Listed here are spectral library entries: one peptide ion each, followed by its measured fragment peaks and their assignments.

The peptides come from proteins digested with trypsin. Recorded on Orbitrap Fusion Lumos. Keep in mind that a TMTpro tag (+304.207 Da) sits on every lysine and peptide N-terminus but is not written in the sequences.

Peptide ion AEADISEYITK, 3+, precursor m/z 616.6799
136.075 [20.5] [Y immonium]
206.274 [5.3]
207.236 [5.0]
226.821 [100.0]
241.153 [7.2]
242.257 [5.3]
243.826 [5.2]
298.100 [6.3]
305.213 [6.7] [cleaved tag]
376.252 [6.6] [b1]
427.217 [8.3]
437.241 [4.9]
446.240 [5.0]
449.507 [5.9]
451.320 [37.8] [y1]
462.373 [5.3]
468.277 [7.4]
477.024 [6.0]
505.291 [8.2] [b2]
508.343 [6.8]
548.375 [6.6]
552.366 [52.5] [y2]
563.305 [5.3]
576.329 [8.4] [b3]
580.363 [8.5]
631.342 [6.5]
632.344 [8.2]
665.451 [12.3] [y3]
676.402 [5.4]
691.357 [55.0] [b4]
693.447 [9.1]
712.892 [5.2]
741.369 [9.3]
745.355 [11.3]
804.443 [18.8] [b5]
873.462 [11.7] [b6-H2O]
921.219 [6.7]
1002.510 [5.9] [b7-H2O]
1020.507 [25.0] [b7]
1100.536 [5.8]
1155.920 [7.5]
Probability correct: 0.99

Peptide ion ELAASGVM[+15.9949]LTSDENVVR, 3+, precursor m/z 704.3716
226.815 [14.9]
226.831 [7.7]
230.170 [28.7]
232.177 [6.0]
233.131 [8.5]
261.127 [6.1]
274.187 [8.0] [y2]
305.214 [17.7] [cleaved tag]
309.693 [5.6]
323.225 [45.0]
345.211 [6.4]
379.722 [20.1]
392.247 [8.7]
394.236 [6.6]
408.232 [27.2]
434.257 [17.4] [b1]
451.320 [17.3]
466.771 [9.7]
487.299 [12.0] [y4]
538.353 [21.8]
547.341 [20.5] [b2]
580.308 [31.7]
616.340 [29.5] [y5]
618.378 [56.7] [b3]
622.852 [21.1]
636.850 [27.6]
637.333 [13.6]
639.399 [21.9]
677.033 [8.6]
679.394 [7.3]
689.415 [33.2] [b4]
693.391 [35.1]
726.431 [45.8]
731.366 [12.3] [y6]
736.905 [13.3]
766.452 [6.4]
768.370 [9.2]
776.447 [20.3] [b5]
787.430 [5.8]
815.458 [20.2] [b6-H2O]
818.398 [51.3] [y7]
832.469 [6.0]
833.468 [100.0] [b6]
837.391 [13.5]
839.515 [25.0]
860.488 [6.3]
894.996 [22.3]
919.446 [71.3] [y8]
932.534 [26.0] [b7]
975.538 [69.5]
978.544 [78.2]
1032.530 [47.6] [y9]
1079.567 [5.9] [b8]
1097.553 [5.5]
1115.566 [31.9] [y10-CH4SO]
1179.568 [11.7] [y10]
1630.851 [6.0]
1788.931 [33.9]
1792.931 [17.1]
1794.945 [20.1]
1796.959 [19.8]
1798.952 [21.2]
1800.962 [26.1]
1802.957 [19.4]
Probability correct: 0.99